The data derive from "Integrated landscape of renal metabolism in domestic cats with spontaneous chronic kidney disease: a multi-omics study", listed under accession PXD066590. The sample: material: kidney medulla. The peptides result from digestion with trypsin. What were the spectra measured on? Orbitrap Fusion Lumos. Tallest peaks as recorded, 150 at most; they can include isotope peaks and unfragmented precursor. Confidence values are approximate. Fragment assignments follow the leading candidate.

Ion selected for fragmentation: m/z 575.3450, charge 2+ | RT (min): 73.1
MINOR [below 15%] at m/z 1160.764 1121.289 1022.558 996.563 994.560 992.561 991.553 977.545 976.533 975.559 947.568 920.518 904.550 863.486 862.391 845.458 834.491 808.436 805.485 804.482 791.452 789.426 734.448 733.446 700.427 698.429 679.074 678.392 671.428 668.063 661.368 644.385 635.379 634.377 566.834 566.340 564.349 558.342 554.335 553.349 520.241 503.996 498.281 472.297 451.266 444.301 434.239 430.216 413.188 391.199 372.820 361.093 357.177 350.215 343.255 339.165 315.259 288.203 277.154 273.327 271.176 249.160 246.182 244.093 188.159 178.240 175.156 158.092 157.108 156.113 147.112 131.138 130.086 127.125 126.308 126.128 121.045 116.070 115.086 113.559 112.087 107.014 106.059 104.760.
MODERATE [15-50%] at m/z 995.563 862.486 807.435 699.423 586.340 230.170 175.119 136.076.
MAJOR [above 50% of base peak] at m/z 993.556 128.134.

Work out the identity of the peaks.
112.087  imm(R-17)
126.128  reporter
127.125  reporter
128.134  reporter
131.138  reporter
136.076  imm(Y)
157.108  y1-18
158.092  y1-17
175.119  y1
230.170  cleaved tag
244.093  int. EN
249.160  int. IY-28
271.176  y2-17
277.154  int. IY
288.203  y2
315.259  a1
339.165  int. ENI-18
343.255  b1
357.177  int. ENI
391.199  int. NIY
434.239  y3-17
444.301  a2
451.266  y3
472.297  b2
520.241  int. ENIY
558.342  a3
564.349  y4
566.340  precursor-18(2+)
566.834  precursor-17(2+)
586.340  b3
661.368  y5-17
671.428  a4
678.392  y5
699.423  b4
700.427  b4 M+1
789.426  y6-18
807.435  y6
808.436  y6 M+1
834.491  a5
845.458  b5-17
862.486  b5
863.486  b5 M+1

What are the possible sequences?
[+229.1629]-IENIYIR
Posterior probability: 0.99